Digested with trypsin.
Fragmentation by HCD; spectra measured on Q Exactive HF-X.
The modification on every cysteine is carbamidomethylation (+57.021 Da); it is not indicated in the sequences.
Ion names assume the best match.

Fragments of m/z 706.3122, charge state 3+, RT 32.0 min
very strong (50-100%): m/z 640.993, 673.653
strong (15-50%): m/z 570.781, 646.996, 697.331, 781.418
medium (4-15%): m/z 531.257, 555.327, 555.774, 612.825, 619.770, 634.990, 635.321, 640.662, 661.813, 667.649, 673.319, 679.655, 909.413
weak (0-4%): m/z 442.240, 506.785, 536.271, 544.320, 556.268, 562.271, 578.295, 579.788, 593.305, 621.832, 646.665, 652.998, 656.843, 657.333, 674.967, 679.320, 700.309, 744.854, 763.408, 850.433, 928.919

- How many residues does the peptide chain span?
  A total of 17 residues.

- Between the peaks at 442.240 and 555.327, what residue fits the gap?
  A difference of 113.087 is observed; it matches leucine or isoleucine (L/I), residue mass 113.084.

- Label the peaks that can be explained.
  673.653 = precursor-H3PO4+++ | 781.418 = y7+ | 697.331 = b6-H3PO4+ | 661.813 = y11++ | 612.825 = y11-H3PO4++ | 619.770 = b10-H3PO4++ | 555.774 = y9++ | 531.257 = b4+ | 909.413 = b8-H3PO4+ | 555.327 = y5+ | 506.785 = y9-H3PO4++ | 536.271 = b9-H3PO4++ | 850.433 = y8-H3PO4+ | 700.309 = precursor-H2O+++ | 442.240 = y4+ | 744.854 = y13-H3PO4++ | 928.919 = y16-H3PO4++ | 763.408 = y7-H2O+

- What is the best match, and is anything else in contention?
  R[Label:13C(6)]HCAPS[Phospho]PDR[Label:13C(6)]S[Phospho]PELSSSR[Label:13C(6)] [0.99]